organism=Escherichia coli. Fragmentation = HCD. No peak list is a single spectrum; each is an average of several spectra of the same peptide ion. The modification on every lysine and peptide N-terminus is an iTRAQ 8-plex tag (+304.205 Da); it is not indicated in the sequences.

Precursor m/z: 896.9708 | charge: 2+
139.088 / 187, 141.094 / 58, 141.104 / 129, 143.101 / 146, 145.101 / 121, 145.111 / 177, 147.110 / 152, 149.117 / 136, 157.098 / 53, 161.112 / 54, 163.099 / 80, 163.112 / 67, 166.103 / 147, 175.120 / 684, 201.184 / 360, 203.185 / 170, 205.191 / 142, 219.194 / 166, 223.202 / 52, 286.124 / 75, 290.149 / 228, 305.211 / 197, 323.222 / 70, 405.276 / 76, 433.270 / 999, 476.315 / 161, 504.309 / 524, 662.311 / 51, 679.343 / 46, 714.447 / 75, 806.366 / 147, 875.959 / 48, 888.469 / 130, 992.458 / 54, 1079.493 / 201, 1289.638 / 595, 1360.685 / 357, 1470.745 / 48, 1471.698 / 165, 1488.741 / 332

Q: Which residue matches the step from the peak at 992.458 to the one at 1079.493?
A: The gap comes to 87.035. The residue that fits is serine (S), residue mass 87.032.

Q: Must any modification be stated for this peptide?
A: No, none.

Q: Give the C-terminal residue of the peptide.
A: Arginine, symbol R.

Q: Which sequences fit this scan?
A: QAPISSVGSGSVEDR [very high, 99%]

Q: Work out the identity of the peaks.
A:
* 157.098 = int. VG
* 175.120 = y1
* 290.149 = y2
* 305.211 = whole tag
* 405.276 = a1
* 433.270 = b1
* 476.315 = a2
* 504.309 = b2
* 662.311 = y6
* 714.447 = b4
* 806.366 = y8
* 888.469 = precursor-NH3++
* 992.458 = y10
* 1079.493 = y11
* 1289.638 = y13
* 1360.685 = y14

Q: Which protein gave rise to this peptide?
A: Cell division coordinator CpoB (cpoB, P45955), residues 27 to 41.

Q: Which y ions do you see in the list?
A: y1, y2, y6, y8, y10, y11, y13 and y14.

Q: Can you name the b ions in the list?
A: b1, b2 and b4.

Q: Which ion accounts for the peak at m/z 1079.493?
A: m/z 1079.493 is y11: the last 11 residues (SSVGSGSVEDR), charge 1+.